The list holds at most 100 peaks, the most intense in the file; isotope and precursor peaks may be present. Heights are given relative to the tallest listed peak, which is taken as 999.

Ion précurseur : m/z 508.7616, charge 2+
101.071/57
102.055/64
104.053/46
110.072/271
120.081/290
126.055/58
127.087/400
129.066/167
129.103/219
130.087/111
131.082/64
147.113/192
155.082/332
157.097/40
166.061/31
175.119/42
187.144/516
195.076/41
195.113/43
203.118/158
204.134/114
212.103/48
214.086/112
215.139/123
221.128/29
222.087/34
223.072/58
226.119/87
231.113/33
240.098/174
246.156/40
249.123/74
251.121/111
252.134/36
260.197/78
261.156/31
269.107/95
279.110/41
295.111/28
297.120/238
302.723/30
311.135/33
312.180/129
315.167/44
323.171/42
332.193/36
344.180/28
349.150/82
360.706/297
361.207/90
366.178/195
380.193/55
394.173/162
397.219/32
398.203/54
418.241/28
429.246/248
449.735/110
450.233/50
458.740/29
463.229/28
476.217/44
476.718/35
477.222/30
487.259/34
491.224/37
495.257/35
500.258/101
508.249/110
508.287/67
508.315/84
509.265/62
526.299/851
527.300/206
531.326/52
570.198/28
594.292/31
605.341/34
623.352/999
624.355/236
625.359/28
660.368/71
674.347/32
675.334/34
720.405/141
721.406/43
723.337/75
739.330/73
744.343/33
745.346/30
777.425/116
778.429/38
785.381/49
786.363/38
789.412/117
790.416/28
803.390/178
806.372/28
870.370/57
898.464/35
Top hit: [Gln->pyro-Glu]-QQGPPPPQGK, secure, 99%
Chemical formula: C45H69N13O14
Precursor error: -0.0 ppm
Intensity explained: 57%
From protein: Salivary acidic proline-rich phosphoprotein 1/2 (PRH1, P02810)
Species: Homo sapiens
Observed mass: 1015.509 Da
Residues the ladder does not order: Q1-Q2
Annotated peaks:
ion	m/z
Imm-Q	101.071
GP-28 internal	127.087
y1-18	129.103
y1-17	130.087
y1	147.113
GP internal	155.082
PP internal	195.113
y2	204.134
a2	212.103
b2-18	222.087
b2-17	223.072
PQ internal	226.119
b2	240.098
GPP internal	252.134
b3-18	279.110
b3	297.120
y6^2+	312.180
y3-17	315.167
PPQ internal	323.171
y3	332.193
y7^2+	360.706
y7^2+ 13C	361.207
a4	366.178
QGPP internal	380.193
b4	394.173
y4	429.246
a5	463.229
b5	491.224
y5	526.299
y5 13C	527.300
y6	623.352
y6 13C	624.355
y6 13C2	625.359
y7	720.405
y7 13C	721.406
y8	777.425
y8 13C	778.429

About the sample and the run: The sample material stems from Homo sapiens. Conditions of this sample: material: saliva; clinical group: healthy; fraction: 8. Fragmentation | HCD.